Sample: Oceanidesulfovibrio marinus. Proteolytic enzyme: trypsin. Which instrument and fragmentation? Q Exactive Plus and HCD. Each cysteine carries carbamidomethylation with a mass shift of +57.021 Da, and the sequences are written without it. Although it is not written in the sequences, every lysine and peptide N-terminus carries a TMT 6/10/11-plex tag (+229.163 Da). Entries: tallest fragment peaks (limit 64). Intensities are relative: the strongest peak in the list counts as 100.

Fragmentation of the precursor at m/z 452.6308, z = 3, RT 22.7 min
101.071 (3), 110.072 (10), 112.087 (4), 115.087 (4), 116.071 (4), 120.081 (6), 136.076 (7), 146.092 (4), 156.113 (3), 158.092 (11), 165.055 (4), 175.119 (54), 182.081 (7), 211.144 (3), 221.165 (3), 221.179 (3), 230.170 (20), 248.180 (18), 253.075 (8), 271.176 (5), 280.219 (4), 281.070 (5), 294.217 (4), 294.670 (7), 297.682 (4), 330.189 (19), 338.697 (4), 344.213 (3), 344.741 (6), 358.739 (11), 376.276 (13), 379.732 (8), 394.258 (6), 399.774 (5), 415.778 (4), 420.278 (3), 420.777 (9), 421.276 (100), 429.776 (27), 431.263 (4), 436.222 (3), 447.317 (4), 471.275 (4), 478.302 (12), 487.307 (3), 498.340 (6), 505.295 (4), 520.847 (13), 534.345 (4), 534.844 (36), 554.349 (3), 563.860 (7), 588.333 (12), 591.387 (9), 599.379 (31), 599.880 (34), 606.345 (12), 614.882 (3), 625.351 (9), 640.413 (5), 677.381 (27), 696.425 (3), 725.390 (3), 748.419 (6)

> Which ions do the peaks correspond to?
y(1)+ = 175.119 | y(4)+ = 498.340 | y(6)+ = 640.413 | b(1)++ = 294.217 | b(2)++ = 358.739 | b(3)++ = 394.258 | b(4)++ = 429.776 | b(5)++ = 478.302 | b(6)++ = 534.844 | b(7)++ = 591.387 | y(1)-NH3+ = 158.092 | y(2)-NH3+ = 271.176 | R-NH3 immonium = 112.087 | intact tag = 230.170

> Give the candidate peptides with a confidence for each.
KEAAPLIR - 99%

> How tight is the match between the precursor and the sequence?
Calculated m/z 452.6307 implies an error of +0.3 ppm.

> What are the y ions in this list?
y1, y4 and y6.